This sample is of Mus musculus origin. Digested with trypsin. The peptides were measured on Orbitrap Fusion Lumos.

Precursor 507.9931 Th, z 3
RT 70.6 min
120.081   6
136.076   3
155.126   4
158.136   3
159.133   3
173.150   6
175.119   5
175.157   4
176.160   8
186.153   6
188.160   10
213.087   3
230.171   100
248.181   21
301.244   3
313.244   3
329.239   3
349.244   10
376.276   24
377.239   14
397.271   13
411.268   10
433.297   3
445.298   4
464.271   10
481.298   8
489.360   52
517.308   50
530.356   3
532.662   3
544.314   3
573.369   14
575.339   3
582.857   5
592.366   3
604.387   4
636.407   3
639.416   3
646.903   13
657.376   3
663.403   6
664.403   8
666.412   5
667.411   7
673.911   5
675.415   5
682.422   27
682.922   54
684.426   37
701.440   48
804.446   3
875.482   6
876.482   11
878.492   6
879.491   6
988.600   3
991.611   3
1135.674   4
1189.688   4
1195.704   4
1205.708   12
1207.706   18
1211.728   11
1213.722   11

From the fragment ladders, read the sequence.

With a charge of 3+, the precursor at m/z 507.9931 amounts to 1520.957 Da as a neutral molecule.

Starting from water plus a proton (19.018), the y series reads from the C-terminus:
y1 376.276: +357.258 = K(+229.16)
y2 489.360: +113.084 = L/I
y3 604.387: +115.027 = D
y4 701.440: +97.053 = P
From the end of the y ladder to the whole peptide (MH+): 820.52 = unidentified residues

We read the b series from the N-terminus, starting from a proton (1.007):
b1 377.239: +376.232 = F with the terminal +229.16
b2 464.271: +87.032 = S

From b 464.271, y 701.440 and the neutral mass: 357.26 = K(+229.16)

With a calculated mass of 1520.953 Da, (+229.16)-FSK(+229.16)PDLK(+229.16) is the matched peptide. Caveat: nothing in these steps tells L from I.

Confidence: 0.99
Peak annotations: 230.171 is cleaved tag | 489.360 is y2 | 517.308 is b5²⁺ | 701.440 is y4 | 376.276 is y1 | 573.369 is y6²⁺ | 377.239 is b1 | 464.271 is b2 | 349.244 is a1 | 411.268 is b3²⁺ | 120.081 is immonium F | 604.387 is y3 | 657.376 is SK(+229.16)PD internal